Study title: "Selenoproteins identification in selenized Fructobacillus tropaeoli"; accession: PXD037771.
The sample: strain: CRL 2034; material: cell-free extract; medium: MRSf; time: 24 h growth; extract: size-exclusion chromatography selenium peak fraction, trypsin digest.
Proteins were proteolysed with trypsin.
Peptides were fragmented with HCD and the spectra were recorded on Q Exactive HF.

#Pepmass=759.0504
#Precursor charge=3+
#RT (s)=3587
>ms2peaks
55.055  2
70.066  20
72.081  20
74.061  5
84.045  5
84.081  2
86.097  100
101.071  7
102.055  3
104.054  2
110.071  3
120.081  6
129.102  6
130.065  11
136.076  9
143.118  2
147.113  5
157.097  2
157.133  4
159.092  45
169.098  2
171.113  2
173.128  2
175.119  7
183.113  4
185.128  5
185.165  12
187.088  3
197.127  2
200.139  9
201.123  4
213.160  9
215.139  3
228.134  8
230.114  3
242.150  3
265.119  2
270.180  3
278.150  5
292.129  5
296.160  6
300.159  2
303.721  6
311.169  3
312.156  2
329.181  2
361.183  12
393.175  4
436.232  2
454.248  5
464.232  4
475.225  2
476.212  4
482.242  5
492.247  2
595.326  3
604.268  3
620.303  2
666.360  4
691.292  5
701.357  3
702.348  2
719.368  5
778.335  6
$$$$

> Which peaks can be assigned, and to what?
175.12,y1
361.18,y3
476.21,y4
604.27,y5
691.29,y6
778.34,y7
228.13,b2
329.18,b3
492.25,b4
620.30,b5
719.37,b6
311.17,b3-H2O
312.16,b3-NH3
475.23,b4-NH3
701.36,b6-H2O
702.35,b6-NH3
101.07,a1
200.14,a2
157.13,int. LA-CO
173.13,int. VT-CO
183.11,int. VT-H2O
185.13,int. LA
197.13,int. VP
201.12,int. VT
265.12,int. TY
278.15,int. PPT-H2O
292.13,int. YQ
296.16,int. PPT
393.18,int. TYQ
482.24,int. PPTW
595.33,int. PPTWL
666.36,int. PPTWLA
70.07,Imm-P
72.08,Imm-V
74.06,Imm-T
84.05,Imm-E-H2O
86.10,Imm-L/I
102.06,Imm-E
136.08,Imm-Y
159.09,Imm-W

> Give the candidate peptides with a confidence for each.
QVTYQVPPTWLALSSQDGER
Estimated probability: 99%

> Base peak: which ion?
Assignment for m/z 86.097: Imm-L/I, i.e. the immonium ion of leucine or isoleucine.

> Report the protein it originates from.
DUF4811 domain-containing protein (FTRO_0070440, A0A3F3H0P0), residues 156 to 175; number of other genes with the same peptide: 1.